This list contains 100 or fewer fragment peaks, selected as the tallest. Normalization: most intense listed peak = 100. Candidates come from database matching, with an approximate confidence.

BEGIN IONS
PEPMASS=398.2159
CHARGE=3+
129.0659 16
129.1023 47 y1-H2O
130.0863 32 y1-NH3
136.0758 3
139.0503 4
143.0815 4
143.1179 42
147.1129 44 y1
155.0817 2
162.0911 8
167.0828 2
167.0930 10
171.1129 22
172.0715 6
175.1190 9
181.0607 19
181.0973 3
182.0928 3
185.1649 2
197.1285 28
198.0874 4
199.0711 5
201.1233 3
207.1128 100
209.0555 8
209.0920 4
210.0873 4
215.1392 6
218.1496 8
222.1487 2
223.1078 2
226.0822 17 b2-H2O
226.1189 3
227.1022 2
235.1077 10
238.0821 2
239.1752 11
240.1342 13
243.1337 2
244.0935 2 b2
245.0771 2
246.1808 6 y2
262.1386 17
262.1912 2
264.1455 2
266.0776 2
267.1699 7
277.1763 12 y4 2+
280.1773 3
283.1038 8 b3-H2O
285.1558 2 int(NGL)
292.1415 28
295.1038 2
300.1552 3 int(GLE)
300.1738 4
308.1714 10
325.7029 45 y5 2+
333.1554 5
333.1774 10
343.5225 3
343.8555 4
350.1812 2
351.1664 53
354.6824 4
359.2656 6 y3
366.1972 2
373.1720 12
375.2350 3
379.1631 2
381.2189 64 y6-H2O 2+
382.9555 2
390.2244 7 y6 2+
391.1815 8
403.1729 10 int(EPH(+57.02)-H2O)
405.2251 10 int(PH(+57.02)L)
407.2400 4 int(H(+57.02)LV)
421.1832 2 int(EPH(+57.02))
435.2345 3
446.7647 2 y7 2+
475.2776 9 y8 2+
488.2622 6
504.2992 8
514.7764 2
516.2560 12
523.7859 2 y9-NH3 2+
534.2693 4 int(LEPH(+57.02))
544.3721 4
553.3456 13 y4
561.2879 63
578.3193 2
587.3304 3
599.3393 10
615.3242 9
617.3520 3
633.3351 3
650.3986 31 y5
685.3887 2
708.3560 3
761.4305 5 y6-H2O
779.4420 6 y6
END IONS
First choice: ENGLEPH(+57.02)LVK
Confidence: 90%
Lower-ranked matches: none found
Modifications: carbamidomethylation on H7
Elemental formula: C52H85N15O17
Theoretical neutral mass: 1191.6248 Da
Error: +0.9 ppm
Backbone bonds with an ion: 8 of 9
Protein: Serine-protein kinase ATM (ATM, Q13315)
Species: Homo sapiens
Order taken from the database: E1-N2

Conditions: The sample was sourced from Homo sapiens. The sample: material: purified recombinant MRN complex with ATM and DNA; strain: Expi293F (expression host); treatment: BS3 crosslinking with 80 bp dsDNA, ATP and ATM; extract: in-gel trypsin digest. The protease here was trypsin. These spectra were measured on Orbitrap Exploris 480. The peak lists were processed by MaxQuant, which moves fragments of known charge to their 1+ m/z.